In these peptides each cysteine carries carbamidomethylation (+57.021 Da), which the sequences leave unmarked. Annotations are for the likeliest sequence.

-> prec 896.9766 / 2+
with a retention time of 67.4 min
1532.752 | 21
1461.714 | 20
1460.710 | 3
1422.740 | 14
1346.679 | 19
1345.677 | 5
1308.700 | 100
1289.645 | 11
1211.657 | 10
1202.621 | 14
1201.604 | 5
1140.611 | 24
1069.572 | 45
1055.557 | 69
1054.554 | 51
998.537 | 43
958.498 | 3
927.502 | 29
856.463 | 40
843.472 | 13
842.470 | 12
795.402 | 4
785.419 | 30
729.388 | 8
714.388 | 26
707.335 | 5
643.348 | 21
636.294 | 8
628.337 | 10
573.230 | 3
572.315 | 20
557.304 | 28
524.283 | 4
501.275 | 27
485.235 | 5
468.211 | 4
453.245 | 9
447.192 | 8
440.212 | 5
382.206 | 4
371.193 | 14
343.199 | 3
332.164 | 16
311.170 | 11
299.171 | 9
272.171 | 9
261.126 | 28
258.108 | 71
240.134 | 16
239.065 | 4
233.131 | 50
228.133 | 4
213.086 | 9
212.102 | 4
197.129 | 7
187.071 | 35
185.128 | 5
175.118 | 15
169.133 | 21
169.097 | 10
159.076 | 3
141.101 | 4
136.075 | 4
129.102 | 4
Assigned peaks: 175.12 [y1 +R] | 501.28 [y5] | 572.32 [y6 +A] | 643.35 [y7 +A] | 714.39 [y8 +A] | 785.42 [y9 +A] | 856.46 [y10 +A] | 927.50 [y11 +A] | 998.54 [y12 +A] | 1069.57 [y13 +A] | 1140.61 [y14 +A] | 1211.66 [y15 +A] | 1308.70 [y16 +P] | 1422.74 [y17 +N] | 187.07 [b2 +DA] | 258.11 [b3 +A] | 371.19 [b4 +L] | 485.24 [b5 +N] | 795.40 [b9] | 468.21 [b5-NH3] | 636.29 [b7-NH3] | 707.34 [b8-NH3] | 159.08 [a2] | 343.20 [a4] | 141.10 [int(PA-CO)] | 169.10 [int(PA)] | 185.13 [int(AL)] | 212.10 [int(NP)] | 228.13 [int(LN)] | 240.13 [int(PAA)] | 299.17 [int(ALN)] | 311.17 [int(PAAA)] | 382.21 [int(PAAAA)] | 453.25 [int(PAAAAA)]
Candidates, best first:
* DAALNPAAAAAAAAAAPASAR [90%]
Elemental formula: C75H125N25O26; Calculated mass: 1791.9228 Da; Precursor mass error: +8.9 ppm; Intensity explained: 59%; Cleavages seen: 16 of 20; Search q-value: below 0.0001
Looks chimeric with: M[Oxidation]IADGSFPDLTAPTSPR/2 at m/z 896.43, with 261.13 [b2] | 272.17 [y2] | 332.16 [b3] | 447.19 [b4] | 557.30 [y5] | 628.34 [y6] | 729.39 [y7] | 842.47 [y8] | 1054.55 [y10] | 1345.68 [y13] | 1460.71 [y14]

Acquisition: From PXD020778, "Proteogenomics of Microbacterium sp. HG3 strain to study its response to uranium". This sample is of Microbacterium sp. origin. Sample details: strain: HG3. Proteins were digested with trypsin. Analysis was carried out on Q Exactive HF.